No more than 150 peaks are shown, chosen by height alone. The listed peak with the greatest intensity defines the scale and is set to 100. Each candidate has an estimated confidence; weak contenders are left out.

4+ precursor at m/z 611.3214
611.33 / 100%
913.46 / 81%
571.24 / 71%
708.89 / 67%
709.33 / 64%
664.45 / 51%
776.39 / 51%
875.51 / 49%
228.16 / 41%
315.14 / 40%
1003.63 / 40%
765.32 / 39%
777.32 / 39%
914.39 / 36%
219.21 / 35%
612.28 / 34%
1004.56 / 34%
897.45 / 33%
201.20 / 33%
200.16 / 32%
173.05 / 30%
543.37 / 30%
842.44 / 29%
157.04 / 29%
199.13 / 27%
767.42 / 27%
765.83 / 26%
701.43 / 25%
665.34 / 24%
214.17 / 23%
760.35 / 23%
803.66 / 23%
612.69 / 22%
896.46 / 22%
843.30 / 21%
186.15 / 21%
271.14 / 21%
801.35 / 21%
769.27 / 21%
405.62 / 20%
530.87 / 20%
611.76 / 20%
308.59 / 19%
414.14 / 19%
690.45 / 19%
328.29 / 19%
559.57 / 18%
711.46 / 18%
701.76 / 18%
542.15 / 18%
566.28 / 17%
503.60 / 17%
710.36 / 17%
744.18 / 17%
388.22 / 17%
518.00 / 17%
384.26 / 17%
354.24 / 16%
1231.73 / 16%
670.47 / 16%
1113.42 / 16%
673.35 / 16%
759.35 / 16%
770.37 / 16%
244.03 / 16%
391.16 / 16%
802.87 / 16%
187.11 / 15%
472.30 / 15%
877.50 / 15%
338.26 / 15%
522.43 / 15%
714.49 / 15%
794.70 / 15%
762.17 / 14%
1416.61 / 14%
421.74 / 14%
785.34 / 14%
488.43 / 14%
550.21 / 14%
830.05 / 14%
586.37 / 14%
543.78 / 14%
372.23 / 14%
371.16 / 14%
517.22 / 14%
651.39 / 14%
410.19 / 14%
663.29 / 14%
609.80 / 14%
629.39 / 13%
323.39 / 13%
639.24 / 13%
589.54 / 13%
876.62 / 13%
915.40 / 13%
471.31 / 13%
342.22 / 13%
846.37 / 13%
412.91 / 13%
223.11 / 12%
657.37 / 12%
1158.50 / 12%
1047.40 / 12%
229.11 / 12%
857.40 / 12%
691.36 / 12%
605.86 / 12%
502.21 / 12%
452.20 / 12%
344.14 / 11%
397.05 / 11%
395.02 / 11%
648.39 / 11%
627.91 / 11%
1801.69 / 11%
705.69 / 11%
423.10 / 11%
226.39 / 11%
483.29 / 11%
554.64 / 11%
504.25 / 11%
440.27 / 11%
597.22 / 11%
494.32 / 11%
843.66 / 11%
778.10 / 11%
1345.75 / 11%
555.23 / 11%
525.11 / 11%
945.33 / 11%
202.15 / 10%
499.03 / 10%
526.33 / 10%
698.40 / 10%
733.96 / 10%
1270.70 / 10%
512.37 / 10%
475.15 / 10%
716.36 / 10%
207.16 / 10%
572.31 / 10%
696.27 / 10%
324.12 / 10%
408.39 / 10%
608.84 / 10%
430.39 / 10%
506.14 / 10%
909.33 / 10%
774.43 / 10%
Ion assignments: b2 (200.16), b3 (328.29), y3 (388.22), b9²⁺ (421.74), b6 (571.24), b6 iso1 (572.31), y5 (648.39), b7 (670.47), y11²⁺ (673.35), y12²⁺ (708.89), y6-NH3 (759.35), y13²⁺ (765.32), b8-H2O (767.42), y6 (776.39), b8 (785.34), b9 (842.44), y7 (875.51), y7 iso1 (876.62), b10-NH3 (896.46), b10 (913.46), b10 iso1 (914.39), y8 (1003.63), y11 (1345.75)
Sequence: KAQAGDVDGAIAENVKVQMEQLK (prob. 99%)
Mods: none; Error: -0.8 ppm; Matched intensity: 24%; Bonds covered: 14 of 22; Stretches of unproven order: K1-A2, A4-D6, E13-V15, M19-E20, Q21-K23

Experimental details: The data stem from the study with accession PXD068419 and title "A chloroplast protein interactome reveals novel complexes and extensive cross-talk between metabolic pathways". The sample analysed here came from Chlamydomonas reinhardtii. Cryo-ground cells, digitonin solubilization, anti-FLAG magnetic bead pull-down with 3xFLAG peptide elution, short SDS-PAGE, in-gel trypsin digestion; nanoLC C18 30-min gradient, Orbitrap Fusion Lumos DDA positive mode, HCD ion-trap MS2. Experimental condition: material: cells; genotype: expressing Venus-3xFLAG-tagged chloroplast protein; treatment: anti-FLAG affinity purification; medium: TP medium, air bubbling, 150 umol photons m-2 s-1 light; extract: FLAG pull-down eluate, in-gel tryptic digest. Digestion was done with trypsin. Mass spectrometer used: Orbitrap Fusion Lumos. Fragment masses are of low resolution, good to about 0.5 m/z.